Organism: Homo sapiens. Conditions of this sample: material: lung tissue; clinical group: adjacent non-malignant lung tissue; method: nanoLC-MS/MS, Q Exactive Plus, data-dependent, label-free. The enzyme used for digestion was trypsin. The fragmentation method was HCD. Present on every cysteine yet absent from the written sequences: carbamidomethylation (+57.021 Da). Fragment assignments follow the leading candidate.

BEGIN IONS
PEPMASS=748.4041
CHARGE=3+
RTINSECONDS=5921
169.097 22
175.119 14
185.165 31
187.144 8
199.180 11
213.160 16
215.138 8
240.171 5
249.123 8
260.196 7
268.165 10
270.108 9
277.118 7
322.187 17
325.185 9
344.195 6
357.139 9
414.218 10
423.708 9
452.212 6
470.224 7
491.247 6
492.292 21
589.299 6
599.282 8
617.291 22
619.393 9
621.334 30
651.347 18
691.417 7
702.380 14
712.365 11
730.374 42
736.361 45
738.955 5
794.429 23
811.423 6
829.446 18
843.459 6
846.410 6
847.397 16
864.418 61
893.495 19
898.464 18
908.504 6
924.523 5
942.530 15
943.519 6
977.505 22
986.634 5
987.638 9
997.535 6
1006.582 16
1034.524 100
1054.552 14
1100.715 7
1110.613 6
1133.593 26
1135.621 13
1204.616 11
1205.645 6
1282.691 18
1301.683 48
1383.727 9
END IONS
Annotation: 169.10: internal PA, 175.12: y1, 185.17: a2, 213.16: b2, 268.17: internal PAV, 270.11: internal PN[Deamidated]G, 322.19: y2, 325.19: internal PAVG, 357.14: internal PN[Deamidated]GS, 423.71: y7-H2O++, 470.22: internal PN[Deamidated]GSL, 492.29: y4, 617.29: internal PN[Deamidated]GSLF, 621.33: y5, 651.35: y12++, 736.36: y6, 829.45: b8, 846.41: y7-H2O, 847.40: y7-NH3, 864.42: y7, 924.52: b9-H2O, 942.53: b9, 977.51: y8, 1034.52: y9, 1110.61: b11, 1133.59: y10, 1301.68: y12
Assignment: VLPN[Deamidated]GSLFLPAVGIQDEGIFR - high, 99%
Molecular formula: C104H163N25O30 | Calculated mass: 2242.1998 Da | Bond coverage: 12 of 20 | Protein's organism: Homo sapiens | Neutral mass: 2242.190 Da | Order taken from the database: V1-L2, P3-F8, P10-A11, G18-I19